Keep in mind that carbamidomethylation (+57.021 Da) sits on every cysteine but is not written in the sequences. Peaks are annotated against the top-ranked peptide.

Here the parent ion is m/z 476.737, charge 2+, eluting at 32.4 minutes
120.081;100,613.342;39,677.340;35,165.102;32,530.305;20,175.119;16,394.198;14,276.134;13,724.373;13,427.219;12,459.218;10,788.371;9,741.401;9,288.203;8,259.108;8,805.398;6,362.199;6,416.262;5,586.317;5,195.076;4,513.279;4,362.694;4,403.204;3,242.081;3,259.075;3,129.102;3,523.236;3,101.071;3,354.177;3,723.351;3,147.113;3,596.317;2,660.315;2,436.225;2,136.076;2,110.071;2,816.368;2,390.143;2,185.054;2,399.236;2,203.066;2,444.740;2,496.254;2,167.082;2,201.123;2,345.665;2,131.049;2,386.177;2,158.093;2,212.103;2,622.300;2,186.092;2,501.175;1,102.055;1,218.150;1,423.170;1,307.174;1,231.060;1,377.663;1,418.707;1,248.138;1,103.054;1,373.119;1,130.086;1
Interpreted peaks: 175.119 -> y1 +R; 288.203 -> y2 +L; 416.262 -> y3 +Q; 530.305 -> y4 +N; 677.340 -> y5 +M(+15.99); 805.398 -> y6 +Q; 403.204 -> y6^2; 276.134 -> b2 +FQ; 423.170 -> b3 +M(+15.99); 158.093 -> y1-NH3; 399.236 -> y3-NH3; 513.279 -> y4-NH3; 613.342 -> y5-CH4SO; 660.315 -> y5-NH3; 741.401 -> y6-CH4SO; 788.371 -> y6-NH3; 259.108 -> b2-NH3; 248.138 -> a2; 444.740 -> parent-CH4SO^2; 390.143 -> internal QM(+15.99)N; 101.071 -> Imm-Q; 120.081 -> Imm-F
Peptide matches:
1. FQM(+15.99)NQLR	0.99
PTMs: oxidation on M3 | Theoretical neutral mass: 951.4596 Da | Share of listed intensity explained: 64% | Species: Homo sapiens | Precursor neutral mass: 951.459 Da | Stretches of unproven order: none

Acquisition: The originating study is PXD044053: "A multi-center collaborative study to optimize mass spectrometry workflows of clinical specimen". Sample source (organism): Homo sapiens. Enzyme used for proteolysis: trypsin. Fragmentation | HCD.